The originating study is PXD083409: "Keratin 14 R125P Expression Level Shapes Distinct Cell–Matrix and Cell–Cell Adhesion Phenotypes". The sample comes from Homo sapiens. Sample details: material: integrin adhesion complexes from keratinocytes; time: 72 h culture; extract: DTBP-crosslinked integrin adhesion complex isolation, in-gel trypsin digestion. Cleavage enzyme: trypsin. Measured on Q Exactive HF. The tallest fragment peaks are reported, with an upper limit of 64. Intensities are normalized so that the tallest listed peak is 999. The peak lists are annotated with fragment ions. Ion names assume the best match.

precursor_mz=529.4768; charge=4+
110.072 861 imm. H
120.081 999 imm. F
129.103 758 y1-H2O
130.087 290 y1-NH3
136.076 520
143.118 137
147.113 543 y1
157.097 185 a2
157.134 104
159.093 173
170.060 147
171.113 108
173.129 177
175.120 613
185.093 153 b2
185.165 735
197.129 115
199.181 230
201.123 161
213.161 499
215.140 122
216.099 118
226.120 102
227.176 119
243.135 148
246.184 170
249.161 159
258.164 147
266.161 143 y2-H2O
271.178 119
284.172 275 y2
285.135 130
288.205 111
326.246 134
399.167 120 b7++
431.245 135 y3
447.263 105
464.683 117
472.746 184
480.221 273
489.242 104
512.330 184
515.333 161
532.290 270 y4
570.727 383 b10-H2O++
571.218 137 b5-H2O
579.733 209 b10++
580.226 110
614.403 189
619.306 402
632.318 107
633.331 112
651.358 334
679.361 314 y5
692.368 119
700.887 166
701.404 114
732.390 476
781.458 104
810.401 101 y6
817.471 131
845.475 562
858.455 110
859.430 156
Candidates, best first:
1) PSQM[Oxidation]EHAMETM[Oxidation]MFTFHK, probability 80%
2) PSQMEHAM[Oxidation]ETM[Oxidation]MFTFHK, probability 10%
3) PSQM[Oxidation]EHAMETMM[Oxidation]FTFHK, probability 5%
Protein match: Protein S100-A10 (S100A10, P60903)
Organism: Homo sapiens
Measured neutral mass: 2113.878 Da